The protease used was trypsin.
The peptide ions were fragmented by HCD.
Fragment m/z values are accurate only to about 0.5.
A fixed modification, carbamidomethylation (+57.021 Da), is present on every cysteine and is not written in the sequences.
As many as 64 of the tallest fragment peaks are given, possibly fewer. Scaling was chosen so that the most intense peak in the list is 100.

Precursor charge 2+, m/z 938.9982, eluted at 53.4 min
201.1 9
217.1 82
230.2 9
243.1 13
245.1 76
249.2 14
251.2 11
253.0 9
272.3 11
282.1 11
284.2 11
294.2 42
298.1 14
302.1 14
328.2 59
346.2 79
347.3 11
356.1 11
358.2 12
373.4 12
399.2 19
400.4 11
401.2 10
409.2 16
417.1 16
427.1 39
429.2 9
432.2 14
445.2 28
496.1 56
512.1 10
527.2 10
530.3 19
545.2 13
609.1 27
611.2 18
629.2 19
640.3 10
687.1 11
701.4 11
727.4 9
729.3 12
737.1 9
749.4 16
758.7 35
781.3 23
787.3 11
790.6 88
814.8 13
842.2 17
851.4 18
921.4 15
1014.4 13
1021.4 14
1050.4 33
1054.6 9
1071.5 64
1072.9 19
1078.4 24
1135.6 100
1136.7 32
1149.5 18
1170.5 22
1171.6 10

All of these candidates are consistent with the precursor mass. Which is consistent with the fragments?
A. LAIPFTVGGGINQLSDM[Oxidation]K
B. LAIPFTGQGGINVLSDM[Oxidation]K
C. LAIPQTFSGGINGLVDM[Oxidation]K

Candidate A: LAIPFTVGGGINQLSDM[Oxidation]K. b and y ions with a match: 11 for A, 6 for B and 4 for C.

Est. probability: 0.99
Annotated peaks: 294.2 is y2, 298.1 is b3, 409.2 is y3, 496.1 is y4, 609.1 is y5, 737.1 is y6, 781.3 is b8-H2O or y15-H2O^2, 790.6 is y15^2, 851.4 is y7, 1021.4 is y9, 1078.4 is y10, 1135.6 is y11, 1136.7 is y11 isotope